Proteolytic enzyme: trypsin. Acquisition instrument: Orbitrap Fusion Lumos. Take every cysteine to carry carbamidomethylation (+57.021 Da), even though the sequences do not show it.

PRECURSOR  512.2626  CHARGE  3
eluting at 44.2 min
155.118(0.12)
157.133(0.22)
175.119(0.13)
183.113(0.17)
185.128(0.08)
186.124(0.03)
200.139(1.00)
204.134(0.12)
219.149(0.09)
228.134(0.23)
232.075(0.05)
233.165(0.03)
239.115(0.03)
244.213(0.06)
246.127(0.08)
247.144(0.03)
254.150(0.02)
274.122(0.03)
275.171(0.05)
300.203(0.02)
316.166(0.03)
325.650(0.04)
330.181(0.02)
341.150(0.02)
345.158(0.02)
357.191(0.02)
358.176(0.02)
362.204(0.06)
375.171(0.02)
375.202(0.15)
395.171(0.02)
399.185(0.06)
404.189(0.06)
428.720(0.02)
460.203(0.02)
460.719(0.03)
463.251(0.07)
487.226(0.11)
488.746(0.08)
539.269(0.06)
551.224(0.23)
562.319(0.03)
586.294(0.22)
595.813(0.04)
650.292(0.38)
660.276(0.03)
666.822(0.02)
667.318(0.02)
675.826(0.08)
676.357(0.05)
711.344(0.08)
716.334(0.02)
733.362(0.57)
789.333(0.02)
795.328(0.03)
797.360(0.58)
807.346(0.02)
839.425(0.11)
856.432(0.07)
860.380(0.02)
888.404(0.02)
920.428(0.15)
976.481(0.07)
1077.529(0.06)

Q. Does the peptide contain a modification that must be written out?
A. No reportable modification.

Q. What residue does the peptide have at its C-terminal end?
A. K (lysine).

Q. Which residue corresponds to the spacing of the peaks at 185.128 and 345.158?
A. The distance between the peaks is 160.030, which fits the residue mass of cysteine (C) with carbamidomethylation, 160.031.

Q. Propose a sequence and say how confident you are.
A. LACLTHYNVTSAGK (prob. 99%)

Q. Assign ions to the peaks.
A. 157.133 a2, 185.128 b2, 186.124 y2-H2O, 204.134 y2, 275.171 y3, 345.158 b3, 362.204 y4, 375.171 int. CLT, 463.251 y5, 487.226 b8(2+), 488.746 y9(2+), 539.269 y10(2+), 562.319 y6, 595.813 y11(2+), 666.822 y12-H2O(2+), 667.318 y12-NH3(2+), 675.826 y12(2+), 676.357 y7, 711.344 y13(2+), 839.425 y8, 976.481 y9, 1077.529 y10

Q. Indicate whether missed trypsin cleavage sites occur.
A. Zero missed sites.

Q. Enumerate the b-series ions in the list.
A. b2, b3 and b8.